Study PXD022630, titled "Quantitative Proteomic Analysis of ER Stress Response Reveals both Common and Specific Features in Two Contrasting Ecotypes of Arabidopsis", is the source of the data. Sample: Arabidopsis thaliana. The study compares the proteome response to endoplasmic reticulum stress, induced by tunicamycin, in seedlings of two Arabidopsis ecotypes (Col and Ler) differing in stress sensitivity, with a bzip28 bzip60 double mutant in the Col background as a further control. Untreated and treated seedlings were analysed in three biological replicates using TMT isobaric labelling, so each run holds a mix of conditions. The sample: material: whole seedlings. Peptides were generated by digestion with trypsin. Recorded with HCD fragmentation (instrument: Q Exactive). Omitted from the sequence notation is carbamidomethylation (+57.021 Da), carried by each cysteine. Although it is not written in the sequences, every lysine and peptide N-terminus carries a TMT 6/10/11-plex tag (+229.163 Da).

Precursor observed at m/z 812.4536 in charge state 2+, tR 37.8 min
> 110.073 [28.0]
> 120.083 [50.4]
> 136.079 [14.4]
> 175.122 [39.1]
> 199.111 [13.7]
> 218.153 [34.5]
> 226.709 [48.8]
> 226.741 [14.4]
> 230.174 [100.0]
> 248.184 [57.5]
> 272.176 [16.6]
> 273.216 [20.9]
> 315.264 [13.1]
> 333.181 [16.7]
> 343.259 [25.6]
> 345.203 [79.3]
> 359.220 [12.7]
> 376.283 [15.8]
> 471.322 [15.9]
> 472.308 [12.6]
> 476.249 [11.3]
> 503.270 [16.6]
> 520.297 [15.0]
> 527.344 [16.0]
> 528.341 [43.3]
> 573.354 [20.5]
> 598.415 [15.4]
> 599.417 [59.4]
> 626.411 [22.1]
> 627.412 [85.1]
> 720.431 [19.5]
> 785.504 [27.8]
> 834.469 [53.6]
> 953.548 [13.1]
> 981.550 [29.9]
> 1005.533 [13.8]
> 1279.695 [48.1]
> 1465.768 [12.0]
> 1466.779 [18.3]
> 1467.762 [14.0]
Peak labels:
mz,ion
175.122,y1
520.297,y4
1279.695,y11
345.203,b1
476.249,b2
1005.533,b7
503.270,y4-NH3
120.083,imm(F)
230.174,tag ion
Top candidate: N(+0.98)MIESLSVPTFR
Certainty: 0.80
Next best: none close
Observed mass: 1622.893 Da